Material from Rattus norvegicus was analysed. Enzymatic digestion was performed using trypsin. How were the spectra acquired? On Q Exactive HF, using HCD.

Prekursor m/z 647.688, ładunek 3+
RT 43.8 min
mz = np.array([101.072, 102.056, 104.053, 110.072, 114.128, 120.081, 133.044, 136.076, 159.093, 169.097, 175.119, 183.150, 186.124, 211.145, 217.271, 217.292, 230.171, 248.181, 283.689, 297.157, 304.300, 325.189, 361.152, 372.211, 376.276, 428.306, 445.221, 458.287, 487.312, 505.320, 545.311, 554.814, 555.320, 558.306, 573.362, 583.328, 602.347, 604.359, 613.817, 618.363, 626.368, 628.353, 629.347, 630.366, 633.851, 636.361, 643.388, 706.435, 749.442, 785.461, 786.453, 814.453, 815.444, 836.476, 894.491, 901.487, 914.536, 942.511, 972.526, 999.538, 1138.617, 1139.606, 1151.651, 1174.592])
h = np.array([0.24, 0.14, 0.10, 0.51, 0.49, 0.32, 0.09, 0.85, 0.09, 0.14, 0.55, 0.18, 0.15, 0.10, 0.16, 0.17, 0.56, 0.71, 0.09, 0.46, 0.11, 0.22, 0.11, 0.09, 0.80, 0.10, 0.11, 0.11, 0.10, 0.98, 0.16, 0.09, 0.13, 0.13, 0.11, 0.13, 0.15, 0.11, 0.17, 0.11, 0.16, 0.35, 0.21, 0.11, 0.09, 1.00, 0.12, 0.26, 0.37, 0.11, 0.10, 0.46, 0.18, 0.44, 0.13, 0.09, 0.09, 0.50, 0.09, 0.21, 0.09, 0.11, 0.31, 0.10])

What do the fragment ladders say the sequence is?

The 3+ precursor at m/z 647.688 corresponds to a neutral mass of 1940.042 Da.

The y series is read from the C-terminus and starts from water plus a proton (19.018):
y1 376.276: +357.258 = K(+229.16)
y2 505.320: +129.044 = E
y3 636.361: +131.041 = M
y4 749.442: +113.081 = L/I
y5 836.476: +87.034 = S
y6 999.538: +163.062 = Y
Difference between MH+ and the last y ion: 941.51 = residues left unassigned

b series, read from the N-terminus, starting from a proton (1.007):
b2 458.287: +457.280 = a gap that fits D + L/I, or E + V, after taking off the terminal +229.16 (order open)
b3 545.311: +87.024 = S
b(n) 814.453: +269.142 = residues left unassigned
b(n) 942.511: +128.058 = Q

Reading, N- to C-terminus: <457.280>S<269.142>QYSLMEK(tmt) (unresolved stretches are given as masses). Any L could be I.

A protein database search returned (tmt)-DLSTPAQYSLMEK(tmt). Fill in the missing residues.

(tmt)-DL accounts for the 457.280 gap (calc. 457.274).
TPA accounts for the 269.142 gap (calc. 269.138).
Peptide mass: 1940.033 Da (calculated).

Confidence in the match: almost certain
Fragment ions: 101.072 (immonium Q), 102.056 (immonium E), 104.053 (immonium M), 136.076 (immonium Y), 169.097 (int PA), 230.171 (tag ion), 297.157 (int PAQ), 376.276 (y(1)), 458.287 (b(2)), 487.312 (y(2)-18), 505.320 (y(2)), 545.311 (b(3)), 628.353 (b(4)-18), 636.361 (y(3)), 749.442 (y(4)), 786.453 (a(6)), 814.453 (b(6)), 836.476 (y(5)), 942.511 (b(7)), 999.538 (y(6)), 1174.592 (b(9)-18)